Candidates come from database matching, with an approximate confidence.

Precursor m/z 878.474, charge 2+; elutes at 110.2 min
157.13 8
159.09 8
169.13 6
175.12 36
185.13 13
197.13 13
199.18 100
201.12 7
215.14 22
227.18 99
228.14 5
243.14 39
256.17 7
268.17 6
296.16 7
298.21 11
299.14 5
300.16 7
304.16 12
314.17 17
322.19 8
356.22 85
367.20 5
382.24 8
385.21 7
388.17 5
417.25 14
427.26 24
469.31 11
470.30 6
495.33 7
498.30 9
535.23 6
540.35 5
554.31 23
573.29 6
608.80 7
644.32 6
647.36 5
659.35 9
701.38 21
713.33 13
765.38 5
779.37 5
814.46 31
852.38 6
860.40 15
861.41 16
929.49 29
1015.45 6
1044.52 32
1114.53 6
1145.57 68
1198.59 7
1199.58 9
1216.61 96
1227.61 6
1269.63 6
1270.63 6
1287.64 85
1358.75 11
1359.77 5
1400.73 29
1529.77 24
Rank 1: LLELAATDDLFHLER (high)
Mods: none
Cleavages seen: 13 of 14
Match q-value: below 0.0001
Protein match: Eukaryotic translation initiation factor 3 subunit A (A0A8R2APM8)
Protein positions: 455-469
Species: Bombyx mori
Stretches of unproven order: none
Ion assignments: int. LA-CO 157.13; y1 175.12; int. LA 185.13; a2 199.18; int. LE-CO 215.14; b2 227.18; int. LE 243.14; int. LAA 256.17; int. ELA-H2O 296.16; y2 304.16; int. ELA 314.17; b3 356.22; int. ELAA 385.21; y3 417.25; int. LELA 427.26; b4 469.31; y4 554.31; y9 2+ 573.29; y10 2+ 608.80; y11 2+ 644.32; y5 701.38; y6 814.46; y7 929.49; y8 1044.52; y9 1145.57; y10-H2O 1198.59; y10-NH3 1199.58; y10 1216.61; y11-H2O 1269.63; y11-NH3 1270.63; y11 1287.64; y12 1400.73; y13 1529.77

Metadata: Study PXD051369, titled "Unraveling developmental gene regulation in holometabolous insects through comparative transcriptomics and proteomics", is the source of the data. Sample species: Bombyx mori. The sample: material: whole animal; time: egg, freshly laid (white); stage: egg. Proteolysis: trypsin. Instrument: Orbitrap Exploris 480; fragmentation: HCD.